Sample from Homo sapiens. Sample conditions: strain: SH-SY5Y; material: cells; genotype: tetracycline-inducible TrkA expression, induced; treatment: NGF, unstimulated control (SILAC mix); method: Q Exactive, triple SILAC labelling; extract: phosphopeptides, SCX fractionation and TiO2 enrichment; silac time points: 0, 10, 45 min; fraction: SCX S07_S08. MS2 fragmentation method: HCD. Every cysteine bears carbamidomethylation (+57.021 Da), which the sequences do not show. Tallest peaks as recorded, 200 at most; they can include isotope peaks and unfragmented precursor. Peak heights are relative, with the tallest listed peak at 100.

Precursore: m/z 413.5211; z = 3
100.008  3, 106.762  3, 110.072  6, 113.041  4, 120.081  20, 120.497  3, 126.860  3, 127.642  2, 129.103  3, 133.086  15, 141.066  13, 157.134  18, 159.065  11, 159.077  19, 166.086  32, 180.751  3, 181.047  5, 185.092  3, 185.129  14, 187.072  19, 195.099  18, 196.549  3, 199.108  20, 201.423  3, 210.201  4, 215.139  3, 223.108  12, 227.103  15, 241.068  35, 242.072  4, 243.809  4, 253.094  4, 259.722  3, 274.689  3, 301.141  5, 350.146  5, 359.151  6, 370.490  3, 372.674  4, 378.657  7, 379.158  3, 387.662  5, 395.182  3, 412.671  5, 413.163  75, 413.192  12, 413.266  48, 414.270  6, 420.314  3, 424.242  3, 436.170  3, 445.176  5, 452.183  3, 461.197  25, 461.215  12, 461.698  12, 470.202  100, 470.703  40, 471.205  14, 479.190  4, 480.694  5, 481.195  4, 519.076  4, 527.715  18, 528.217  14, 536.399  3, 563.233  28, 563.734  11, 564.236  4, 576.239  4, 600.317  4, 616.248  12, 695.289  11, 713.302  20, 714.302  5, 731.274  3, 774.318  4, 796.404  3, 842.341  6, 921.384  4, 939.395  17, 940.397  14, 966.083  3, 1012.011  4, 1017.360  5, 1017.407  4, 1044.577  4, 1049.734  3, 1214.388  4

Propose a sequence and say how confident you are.
IADPEHDHTGF [99%]

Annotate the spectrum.
m/z 110.072: immonium H
m/z 120.081: immonium F
m/z 141.066: internal TG-H2O
m/z 157.134: a2
m/z 159.077: internal TG
m/z 166.086: y1
m/z 185.129: b2
m/z 187.072: internal AD
m/z 199.108: internal PE-CO
m/z 223.108: y2
m/z 227.103: internal PE
m/z 253.094: internal HD
m/z 413.163: internal ADPE
m/z 461.197: y8-H2O 2+
m/z 461.215: y4
m/z 461.698: y8-H2O 2+ 13C
m/z 470.202: y8 2+
m/z 470.703: y8 2+ 13C
m/z 471.205: y8 2+ 13C2
m/z 479.190: internal DPEH
m/z 527.715: y9 2+
m/z 528.217: y9 2+ 13C
m/z 563.233: y10 2+
m/z 563.734: y10 2+ 13C
m/z 564.236: y10 2+ 13C2
m/z 576.239: y5
m/z 616.248: internal PEHDH
m/z 695.289: y6-H2O
m/z 713.302: y6
m/z 714.302: y6 13C
m/z 842.341: y7
m/z 921.384: y8-H2O
m/z 939.395: y8
m/z 940.397: y8 13C

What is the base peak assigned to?
The identity of the m/z 470.202 peak is y8 2+: the last 8 residues (PEHDHTGF), charge 2+.

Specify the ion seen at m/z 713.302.
The peak at m/z 713.302 is assigned to y6, which represents the last 6 residues (HDHTGF), charge 1+.

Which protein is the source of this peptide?
Mitogen-activated protein kinase 3 (MAPK3, P27361), residues 190 to 200.

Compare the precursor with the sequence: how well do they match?
The calculated value is m/z 413.5194, and the resulting error is +4.1 ppm.